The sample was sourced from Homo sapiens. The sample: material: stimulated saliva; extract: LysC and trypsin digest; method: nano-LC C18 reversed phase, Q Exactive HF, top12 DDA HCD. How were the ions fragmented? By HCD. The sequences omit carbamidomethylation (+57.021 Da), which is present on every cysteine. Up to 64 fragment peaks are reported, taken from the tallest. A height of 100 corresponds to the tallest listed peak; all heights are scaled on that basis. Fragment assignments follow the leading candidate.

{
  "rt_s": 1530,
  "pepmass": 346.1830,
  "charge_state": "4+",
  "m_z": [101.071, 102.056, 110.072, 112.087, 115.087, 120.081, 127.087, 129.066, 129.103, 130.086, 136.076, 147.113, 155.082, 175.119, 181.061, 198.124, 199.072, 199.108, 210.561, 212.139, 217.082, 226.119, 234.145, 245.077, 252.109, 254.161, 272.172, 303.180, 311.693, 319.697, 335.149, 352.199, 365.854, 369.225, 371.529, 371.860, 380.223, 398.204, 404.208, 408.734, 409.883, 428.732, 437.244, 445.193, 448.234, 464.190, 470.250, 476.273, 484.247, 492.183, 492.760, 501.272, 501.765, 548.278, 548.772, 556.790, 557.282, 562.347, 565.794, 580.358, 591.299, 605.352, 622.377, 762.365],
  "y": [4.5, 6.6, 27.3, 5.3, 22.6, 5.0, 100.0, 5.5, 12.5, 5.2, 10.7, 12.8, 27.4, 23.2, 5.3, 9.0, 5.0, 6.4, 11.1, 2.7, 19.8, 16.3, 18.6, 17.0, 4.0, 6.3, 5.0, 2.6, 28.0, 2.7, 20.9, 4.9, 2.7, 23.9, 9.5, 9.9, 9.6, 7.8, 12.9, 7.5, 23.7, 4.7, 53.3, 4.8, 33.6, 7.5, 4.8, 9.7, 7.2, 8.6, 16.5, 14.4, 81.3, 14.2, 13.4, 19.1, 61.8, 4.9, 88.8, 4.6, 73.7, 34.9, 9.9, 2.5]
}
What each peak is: y1 (175.119); y2 (272.172); y3 (369.225); y5 (622.377); y5++ (311.693); y6++ (380.223); y7++ (408.734); y8++ (437.244); y9++ (501.765); y10++ (565.794); y11+++ (409.883); b2 (155.082); y2-H2O (254.161); y3-NH3 (352.199); y5-NH3 (605.352); y5-NH3++ (303.180); y8-NH3++ (428.732); y10-NH3++ (557.282); a2 (127.087); int PQ-CO (198.124); int PQ (226.119); int GGH (252.109); imm Q (101.071); imm H (110.072); imm R-NH3 (112.087)
Proposed peptides:
#1 GPPQQ(+0.98)GGHPRPPR | 0.75
#2 GPPQ(+0.98)QGGHPRPPR | 0.25
These differ only in where the modification sits.
From protein: Salivary acidic proline-rich phosphoprotein 1/2 (PRH1, P02810)
Precursor neutral mass: 1380.703 Da